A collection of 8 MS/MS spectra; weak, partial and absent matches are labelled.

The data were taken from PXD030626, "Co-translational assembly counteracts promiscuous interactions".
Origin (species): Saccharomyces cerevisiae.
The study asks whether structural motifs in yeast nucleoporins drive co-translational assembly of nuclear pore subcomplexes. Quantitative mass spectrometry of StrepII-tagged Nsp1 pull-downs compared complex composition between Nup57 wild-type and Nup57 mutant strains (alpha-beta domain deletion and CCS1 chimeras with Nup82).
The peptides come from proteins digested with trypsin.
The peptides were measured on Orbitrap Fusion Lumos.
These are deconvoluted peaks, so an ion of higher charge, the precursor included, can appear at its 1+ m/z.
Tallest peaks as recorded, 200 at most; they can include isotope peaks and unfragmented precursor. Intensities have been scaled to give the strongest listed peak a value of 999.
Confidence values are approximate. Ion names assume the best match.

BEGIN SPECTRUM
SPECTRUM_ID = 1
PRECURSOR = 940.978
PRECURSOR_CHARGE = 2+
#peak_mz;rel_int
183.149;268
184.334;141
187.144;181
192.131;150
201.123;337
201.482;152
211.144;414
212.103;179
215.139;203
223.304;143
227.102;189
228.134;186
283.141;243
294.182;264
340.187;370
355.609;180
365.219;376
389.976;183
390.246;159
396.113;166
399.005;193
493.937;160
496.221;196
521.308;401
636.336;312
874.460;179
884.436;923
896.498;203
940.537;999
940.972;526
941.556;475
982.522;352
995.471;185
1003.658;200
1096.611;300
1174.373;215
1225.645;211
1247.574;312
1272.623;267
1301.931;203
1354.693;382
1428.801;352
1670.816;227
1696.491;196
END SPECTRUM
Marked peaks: 884.44 y17^2+; 940.97 parent^2+; 211.14 b2; 521.31 y5; 1354.69 y12; 365.22 y3; 201.12 internal SL; 636.34 y6; 1096.61 y10; 183.15 a2; 294.18 y2; 283.14 internal PGGA; 1670.82 y16; 1225.65 y11; 896.50 y8; 228.13 internal GVA; 212.10 internal PGG
Possible peptides:
#1 IPGGAMEESLFIN(deam)GVAFK | 0.99
Bond coverage: 10 of 17
Species: Saccharomyces cerevisiae
Stretches of unproven order: G3-M6, S9-L10, F11-I12, G14-V15, F17-K18

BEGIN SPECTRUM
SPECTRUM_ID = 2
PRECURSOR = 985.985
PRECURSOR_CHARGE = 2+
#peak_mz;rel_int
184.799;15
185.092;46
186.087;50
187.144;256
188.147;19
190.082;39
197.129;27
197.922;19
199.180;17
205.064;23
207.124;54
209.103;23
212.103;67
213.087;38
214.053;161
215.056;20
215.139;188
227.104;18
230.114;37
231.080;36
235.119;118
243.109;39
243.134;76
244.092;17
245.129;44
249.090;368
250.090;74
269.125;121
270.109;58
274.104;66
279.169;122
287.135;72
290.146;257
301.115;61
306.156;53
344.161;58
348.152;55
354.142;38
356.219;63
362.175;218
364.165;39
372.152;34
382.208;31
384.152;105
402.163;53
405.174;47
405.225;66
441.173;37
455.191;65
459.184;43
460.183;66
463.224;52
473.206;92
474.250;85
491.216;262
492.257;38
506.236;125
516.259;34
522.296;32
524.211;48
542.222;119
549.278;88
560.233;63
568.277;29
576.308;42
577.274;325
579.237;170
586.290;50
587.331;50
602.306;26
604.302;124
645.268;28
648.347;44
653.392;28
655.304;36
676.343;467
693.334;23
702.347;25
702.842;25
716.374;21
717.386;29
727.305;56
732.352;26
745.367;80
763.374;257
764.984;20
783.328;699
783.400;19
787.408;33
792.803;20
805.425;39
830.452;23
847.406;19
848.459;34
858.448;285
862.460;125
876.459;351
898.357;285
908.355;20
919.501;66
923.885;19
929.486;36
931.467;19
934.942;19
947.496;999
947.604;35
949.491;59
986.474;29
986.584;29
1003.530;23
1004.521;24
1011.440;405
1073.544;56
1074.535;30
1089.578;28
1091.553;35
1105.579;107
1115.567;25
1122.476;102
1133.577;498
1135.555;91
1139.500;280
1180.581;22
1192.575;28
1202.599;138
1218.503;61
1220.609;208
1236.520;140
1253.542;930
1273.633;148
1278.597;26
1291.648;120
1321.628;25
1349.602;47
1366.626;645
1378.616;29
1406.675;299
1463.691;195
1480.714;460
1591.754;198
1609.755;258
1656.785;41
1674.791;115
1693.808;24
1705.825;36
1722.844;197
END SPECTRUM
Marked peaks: 947.50 b10; 1133.58 b11; 676.34 b7; 876.46 b9; 577.27 b6; 1406.68 b14; 858.45 b9-H2O; 763.37 b8; 1220.61 b12; 1591.75 b16; 1463.69 b15; 1273.63 b13-H2O; 1202.60 b12-H2O; 506.24 b5; 279.17 y2; 269.13 internal GQT-H2O; 1291.65 b13; 1674.79 b17-H2O; 1105.58 a11; 549.28 a6; 474.25 b10^2+; 745.37 b8-H2O; 287.14 internal GQT; 274.10 internal SAD; 405.23 internal PHAV; 460.18 internal WSAD; 919.50 a10; 301.12 internal DGQ; 306.16 internal PHA; 402.16 internal DGQT; 648.35 a7; 364.17 internal EPH; 492.26 internal PHAVS; 929.49 b10-H2O; 372.15 internal ADGQ; 848.46 a9; 1278.60 y12-NH3; 732.35 b15^2+; 1115.57 b11-H2O; 244.09 internal ADG
Possible peptides:
#1 AAEPHAVSLAWSADGQTLF | 0.99
Bond coverage: 13 of 18
Species: Saccharomyces cerevisiae
Stretches of unproven order: A1-H5, L18-F19

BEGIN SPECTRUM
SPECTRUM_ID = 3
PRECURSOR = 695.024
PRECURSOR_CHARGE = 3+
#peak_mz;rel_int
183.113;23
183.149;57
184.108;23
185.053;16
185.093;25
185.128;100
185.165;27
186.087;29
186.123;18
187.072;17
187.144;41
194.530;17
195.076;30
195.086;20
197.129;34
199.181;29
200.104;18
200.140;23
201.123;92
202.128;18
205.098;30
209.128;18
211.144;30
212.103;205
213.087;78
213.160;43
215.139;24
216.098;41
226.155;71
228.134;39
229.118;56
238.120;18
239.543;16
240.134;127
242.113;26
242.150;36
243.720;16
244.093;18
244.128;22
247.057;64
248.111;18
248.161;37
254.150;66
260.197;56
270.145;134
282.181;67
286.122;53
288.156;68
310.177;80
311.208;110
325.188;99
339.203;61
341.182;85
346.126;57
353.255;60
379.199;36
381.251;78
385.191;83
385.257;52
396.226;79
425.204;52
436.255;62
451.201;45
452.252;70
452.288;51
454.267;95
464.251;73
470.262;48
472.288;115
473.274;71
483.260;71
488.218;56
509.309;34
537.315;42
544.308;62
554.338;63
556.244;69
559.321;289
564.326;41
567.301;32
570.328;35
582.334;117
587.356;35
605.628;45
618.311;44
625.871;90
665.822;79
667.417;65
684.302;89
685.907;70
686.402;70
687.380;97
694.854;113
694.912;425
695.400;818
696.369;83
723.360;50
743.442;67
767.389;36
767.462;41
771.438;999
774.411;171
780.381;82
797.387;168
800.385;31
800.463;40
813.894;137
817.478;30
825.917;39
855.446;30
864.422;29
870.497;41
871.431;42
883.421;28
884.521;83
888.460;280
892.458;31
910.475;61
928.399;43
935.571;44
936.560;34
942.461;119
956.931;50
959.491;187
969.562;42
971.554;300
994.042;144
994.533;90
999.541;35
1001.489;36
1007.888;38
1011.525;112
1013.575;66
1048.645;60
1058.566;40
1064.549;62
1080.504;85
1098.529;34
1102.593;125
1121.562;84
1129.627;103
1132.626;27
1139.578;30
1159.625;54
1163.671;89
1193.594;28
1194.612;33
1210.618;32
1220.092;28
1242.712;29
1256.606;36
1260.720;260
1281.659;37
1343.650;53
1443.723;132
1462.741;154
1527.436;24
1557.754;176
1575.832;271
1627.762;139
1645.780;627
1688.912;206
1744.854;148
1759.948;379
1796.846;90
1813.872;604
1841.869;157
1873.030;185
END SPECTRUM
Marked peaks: 797.39 y6; 1011.53 y8; 185.13 b2; 684.30 y5; 1121.56 y9-H2O; 310.18 y2; 556.24 y4; 254.15 b3-H2O; 910.48 y7; 425.20 y3; 1281.66 y11; 1210.62 y10; 892.46 y7-H2O; 1139.58 y9; 1193.59 y10-NH3
Possible peptides:
#1 AISVGANTSAAQTLLQMDYK as its M+1 isotope | 0.90
Bond coverage: 11 of 19
Species: Saccharomyces cerevisiae
Stretches of unproven order: A1-I2, S3-S9, Y19-K20

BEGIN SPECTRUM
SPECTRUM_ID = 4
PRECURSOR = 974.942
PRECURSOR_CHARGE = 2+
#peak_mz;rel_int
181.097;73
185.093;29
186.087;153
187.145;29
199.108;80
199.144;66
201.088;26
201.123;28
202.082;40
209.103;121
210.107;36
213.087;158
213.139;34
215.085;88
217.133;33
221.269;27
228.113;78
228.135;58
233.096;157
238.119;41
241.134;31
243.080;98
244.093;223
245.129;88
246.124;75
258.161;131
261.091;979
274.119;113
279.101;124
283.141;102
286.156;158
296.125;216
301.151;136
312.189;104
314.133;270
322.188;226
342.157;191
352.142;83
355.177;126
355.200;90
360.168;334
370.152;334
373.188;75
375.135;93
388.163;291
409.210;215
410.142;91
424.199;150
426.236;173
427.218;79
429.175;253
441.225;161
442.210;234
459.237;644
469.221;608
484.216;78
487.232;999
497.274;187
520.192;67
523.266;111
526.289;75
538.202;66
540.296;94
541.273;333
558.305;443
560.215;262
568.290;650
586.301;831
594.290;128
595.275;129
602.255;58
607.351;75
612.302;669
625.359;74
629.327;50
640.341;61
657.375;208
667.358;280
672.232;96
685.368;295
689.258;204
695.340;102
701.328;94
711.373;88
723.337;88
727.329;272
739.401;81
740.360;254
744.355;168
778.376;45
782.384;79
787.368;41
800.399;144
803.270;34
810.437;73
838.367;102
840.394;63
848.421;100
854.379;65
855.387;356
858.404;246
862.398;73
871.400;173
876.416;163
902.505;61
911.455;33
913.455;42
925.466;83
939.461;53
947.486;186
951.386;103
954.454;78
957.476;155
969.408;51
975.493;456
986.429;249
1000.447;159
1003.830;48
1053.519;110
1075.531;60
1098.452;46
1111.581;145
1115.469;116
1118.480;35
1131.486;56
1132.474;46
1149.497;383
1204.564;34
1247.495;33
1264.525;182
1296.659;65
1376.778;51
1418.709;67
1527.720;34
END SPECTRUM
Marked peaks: 487.23 b5; 261.09 y2-H2O; 586.30 b6; 612.30 internal PTINAD; 568.29 b6-H2O; 459.24 a5; 469.22 b5-H2O; 558.31 a6; 1149.50 y10; 370.15 b4-H2O; 360.17 a4; 685.37 b7; 388.16 b4; 667.36 b7-H2O; 429.18 internal NADQ; 657.38 a7; 497.27 internal PTINA; 1264.53 y11; 426.24 internal PTIN; 1111.58 b11; 800.40 b8; 355.18 internal SWV-H2O; 279.10 y2; 951.39 y8; 375.14 internal DQM; 410.14 y3; 427.22 internal DPTI; 782.38 b8-H2O; 373.19 internal SWV; 520.19 y4-H2O; 538.20 y4; 1296.66 b13; 1131.49 y10-H2O; 1132.47 y10-NH3; 202.08 b3; 1247.50 y11-NH3
Possible peptides:
#1 GGSWVVVDPTINADQMEM | 0.99
Bond coverage: 12 of 17
Species: Saccharomyces cerevisiae
Stretches of unproven order: G1-S3, P9-T10, N12-A13, E17-M18

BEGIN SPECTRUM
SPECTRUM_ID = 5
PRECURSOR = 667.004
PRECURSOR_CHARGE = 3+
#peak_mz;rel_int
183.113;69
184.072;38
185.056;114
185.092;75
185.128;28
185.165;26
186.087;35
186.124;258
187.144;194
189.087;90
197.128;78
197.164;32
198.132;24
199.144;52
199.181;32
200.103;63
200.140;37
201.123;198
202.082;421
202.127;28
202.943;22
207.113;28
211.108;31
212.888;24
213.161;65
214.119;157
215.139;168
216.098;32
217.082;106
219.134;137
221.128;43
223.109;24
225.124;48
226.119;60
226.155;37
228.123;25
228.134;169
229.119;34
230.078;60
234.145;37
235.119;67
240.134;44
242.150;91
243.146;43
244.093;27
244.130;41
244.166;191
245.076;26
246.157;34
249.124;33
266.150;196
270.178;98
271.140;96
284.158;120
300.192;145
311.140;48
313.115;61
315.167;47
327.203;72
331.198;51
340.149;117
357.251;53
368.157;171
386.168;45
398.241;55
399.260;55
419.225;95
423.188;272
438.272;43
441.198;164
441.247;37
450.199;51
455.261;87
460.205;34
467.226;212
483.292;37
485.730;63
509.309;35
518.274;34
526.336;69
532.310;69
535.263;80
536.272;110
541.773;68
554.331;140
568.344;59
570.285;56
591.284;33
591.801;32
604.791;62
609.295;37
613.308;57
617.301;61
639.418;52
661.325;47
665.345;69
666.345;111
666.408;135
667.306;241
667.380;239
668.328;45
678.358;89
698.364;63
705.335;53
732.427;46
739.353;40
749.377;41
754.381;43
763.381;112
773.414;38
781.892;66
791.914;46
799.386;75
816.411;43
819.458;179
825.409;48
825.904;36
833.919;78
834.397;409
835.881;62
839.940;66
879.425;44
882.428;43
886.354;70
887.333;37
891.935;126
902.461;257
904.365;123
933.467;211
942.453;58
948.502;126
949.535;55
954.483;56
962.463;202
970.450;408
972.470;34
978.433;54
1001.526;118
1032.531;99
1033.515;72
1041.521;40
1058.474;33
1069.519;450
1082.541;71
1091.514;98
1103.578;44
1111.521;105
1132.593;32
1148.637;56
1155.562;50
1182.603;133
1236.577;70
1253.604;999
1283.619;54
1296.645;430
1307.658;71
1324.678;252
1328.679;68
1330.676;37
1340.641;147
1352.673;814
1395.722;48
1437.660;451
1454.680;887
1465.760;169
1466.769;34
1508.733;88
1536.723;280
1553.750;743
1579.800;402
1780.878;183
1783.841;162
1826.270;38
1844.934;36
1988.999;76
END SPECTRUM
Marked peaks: 1454.68 b14; 1553.75 b15; 1437.66 b14-NH3; 202.08 b2; 1536.72 b15-NH3; 467.23 b5-H2O; 201.12 y2-H2O; 1780.88 b17; 368.16 b4-H2O; 1340.64 b13; 219.13 y2; 185.06 b2-NH3; 271.14 a3; 833.92 b16^2+; 327.20 internal NVI; 1283.62 b12; 1155.56 b11; 825.41 b16-NH3^2+; 661.33 parent-NH3^3+; 315.17 y3-H2O; 386.17 b4; 882.43 b17-NH3^2+; 749.38 y14-NH3^2+; 184.07 b2-H2O; 441.25 internal NVIN; 825.90 b16-NH3^2+ iso1; 518.27 internal PSVPH; 202.13 y2-H2O iso1
Possible peptides:
#1 SNPSVPHLHDAQGNVINVT | 0.70
#2 anything else | 0.30

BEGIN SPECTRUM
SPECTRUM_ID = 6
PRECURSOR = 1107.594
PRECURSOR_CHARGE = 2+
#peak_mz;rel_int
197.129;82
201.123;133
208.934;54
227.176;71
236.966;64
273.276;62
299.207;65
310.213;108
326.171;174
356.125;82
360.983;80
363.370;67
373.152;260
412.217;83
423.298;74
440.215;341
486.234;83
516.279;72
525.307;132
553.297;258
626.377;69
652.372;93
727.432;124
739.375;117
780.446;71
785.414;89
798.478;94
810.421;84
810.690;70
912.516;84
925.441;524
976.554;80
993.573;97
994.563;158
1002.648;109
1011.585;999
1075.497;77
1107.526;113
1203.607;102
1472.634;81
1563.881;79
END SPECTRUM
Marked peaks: 1011.59 b10; 440.22 internal PVEN; 373.15 internal WAD; 553.30 internal PVENI; 326.17 internal PVE; 994.56 b10-NH3; 727.43 b7; 739.38 internal PVENIW; 310.21 b3-H2O; 1203.61 y10; 993.57 b10-H2O; 798.48 b8; 912.52 b9; 486.23 internal IWAD; 1563.88 b15; 423.30 b4-H2O; 227.18 b2
Possible peptides:
#1 LLTLTNAANVPVENIWADIF | 0.90
Bond coverage: 6 of 19
Species: Saccharomyces cerevisiae
Stretches of unproven order: T3-A7, P11-I15, W16-F20

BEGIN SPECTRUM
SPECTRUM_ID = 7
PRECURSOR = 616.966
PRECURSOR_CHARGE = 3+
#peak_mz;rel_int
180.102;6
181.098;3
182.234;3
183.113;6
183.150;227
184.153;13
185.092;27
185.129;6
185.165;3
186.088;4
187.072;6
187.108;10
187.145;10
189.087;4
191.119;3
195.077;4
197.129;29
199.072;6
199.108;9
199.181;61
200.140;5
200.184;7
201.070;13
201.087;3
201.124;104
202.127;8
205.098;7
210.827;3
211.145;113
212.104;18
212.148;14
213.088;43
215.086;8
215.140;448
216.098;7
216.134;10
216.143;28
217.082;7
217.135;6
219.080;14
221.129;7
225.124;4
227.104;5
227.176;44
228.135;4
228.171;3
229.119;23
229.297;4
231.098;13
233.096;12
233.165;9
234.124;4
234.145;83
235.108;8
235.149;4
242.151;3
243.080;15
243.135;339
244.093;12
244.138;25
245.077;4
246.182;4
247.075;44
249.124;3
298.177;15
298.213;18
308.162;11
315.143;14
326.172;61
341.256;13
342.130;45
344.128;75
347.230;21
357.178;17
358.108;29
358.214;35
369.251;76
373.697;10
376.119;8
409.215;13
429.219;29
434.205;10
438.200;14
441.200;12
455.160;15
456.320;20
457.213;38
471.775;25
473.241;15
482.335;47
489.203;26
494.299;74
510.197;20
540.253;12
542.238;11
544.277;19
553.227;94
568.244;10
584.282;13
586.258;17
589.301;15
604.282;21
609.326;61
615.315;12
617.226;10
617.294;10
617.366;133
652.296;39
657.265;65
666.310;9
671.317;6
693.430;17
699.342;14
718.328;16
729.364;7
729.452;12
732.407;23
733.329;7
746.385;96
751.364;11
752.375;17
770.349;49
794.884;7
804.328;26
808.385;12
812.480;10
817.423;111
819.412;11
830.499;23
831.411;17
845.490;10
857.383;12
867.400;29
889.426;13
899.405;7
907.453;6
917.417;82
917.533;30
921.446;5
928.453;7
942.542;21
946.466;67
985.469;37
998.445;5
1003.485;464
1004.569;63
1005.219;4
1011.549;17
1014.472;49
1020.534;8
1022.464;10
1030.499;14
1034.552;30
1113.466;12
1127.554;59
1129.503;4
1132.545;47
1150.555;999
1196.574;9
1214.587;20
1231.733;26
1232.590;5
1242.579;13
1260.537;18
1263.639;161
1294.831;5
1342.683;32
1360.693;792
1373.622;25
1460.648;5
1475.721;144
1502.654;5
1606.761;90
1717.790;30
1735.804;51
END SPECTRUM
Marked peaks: 1150.56 y10; 1360.69 y12; 1003.49 y9; 215.14 a2; 243.14 b2; 183.15 internal PI-CO; 1263.64 y11; 1475.72 y13; 211.15 internal PI; 817.42 y7; 201.12 internal LS; 746.39 y6; 1606.76 y14; 234.15 y2; 344.13 internal MDP; 494.30 y4; 946.47 y8; 326.17 internal DPI; 609.33 y5; 1735.80 y15; 1014.47 b9-H2O; 1132.55 y10-H2O; 247.08 internal MD; 213.09 internal DP; 457.21 internal MDPI; 985.47 y9-H2O; 358.21 internal PIF; 1342.68 y12-H2O; 1717.79 y15-H2O; 358.11 internal EMD-H2O; 216.14 a2 iso1; 185.09 internal DP-CO; 489.20 b4; 244.14 b2 iso1; 347.23 y3; 544.28 internal PIFGE; 586.26 b5; 473.24 internal DPIF; 212.15 internal PI iso1; 219.08 internal MD-CO; 699.34 b6; 184.15 internal PI-CO iso1; 409.22 y7^2+; 615.32 internal PIFGEA; 808.39 b14^2+; 568.24 b5-H2O; 216.13 y2-H2O; 373.70 y6^2+; 376.12 internal EMD; 202.13 internal LS iso1; 205.10 internal FG; 928.45 y8-H2O; 794.88 y14-H2O^2+; 729.36 y6-NH3; 183.11 internal LS-H2O; 187.07 internal GE; 1502.65 b13; 235.15 y2 iso1; 225.12 b2-H2O; 201.09 internal EA
Possible peptides:
#1 LEMDPIFGEAHDFLSK | 0.99
Bond coverage: 14 of 15
Species: Saccharomyces cerevisiae
Stretches of unproven order: S15-K16

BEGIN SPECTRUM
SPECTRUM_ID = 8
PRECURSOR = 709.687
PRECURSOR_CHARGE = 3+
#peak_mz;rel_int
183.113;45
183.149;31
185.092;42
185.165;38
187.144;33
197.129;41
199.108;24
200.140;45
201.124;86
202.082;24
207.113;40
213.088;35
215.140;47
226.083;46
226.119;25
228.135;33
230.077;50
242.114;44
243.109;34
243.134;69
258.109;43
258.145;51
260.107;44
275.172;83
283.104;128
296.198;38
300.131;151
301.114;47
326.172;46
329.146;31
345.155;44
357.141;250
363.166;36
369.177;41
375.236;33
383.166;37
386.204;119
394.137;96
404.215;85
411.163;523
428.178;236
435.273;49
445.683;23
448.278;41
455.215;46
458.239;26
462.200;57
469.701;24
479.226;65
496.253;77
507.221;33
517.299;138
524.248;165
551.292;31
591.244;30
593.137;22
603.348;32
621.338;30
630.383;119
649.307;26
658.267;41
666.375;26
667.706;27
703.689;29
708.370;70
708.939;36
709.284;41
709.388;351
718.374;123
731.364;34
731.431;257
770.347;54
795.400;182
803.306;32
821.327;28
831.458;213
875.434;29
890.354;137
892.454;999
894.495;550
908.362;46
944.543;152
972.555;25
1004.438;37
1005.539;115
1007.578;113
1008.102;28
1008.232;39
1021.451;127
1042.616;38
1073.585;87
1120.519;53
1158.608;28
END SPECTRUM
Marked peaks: 892.45 y8; 428.18 internal PSNE; 795.40 y7; 890.35 b8-H2O; 1021.45 b9; 1005.54 y9; 462.20 b4; 1120.52 b10; 435.27 y3; 908.36 b8; 658.27 internal PSNETE; 591.24 b5; 621.34 y5; 875.43 y8-NH3; 821.33 b7
Possible peptides:
#1 YPSNETESLVLPSSADLFR as its M+2 isotope | 0.99
Bond coverage: 10 of 18
Species: Saccharomyces cerevisiae
Stretches of unproven order: Y1-N4, T6-E7, A15-D16, L17-R19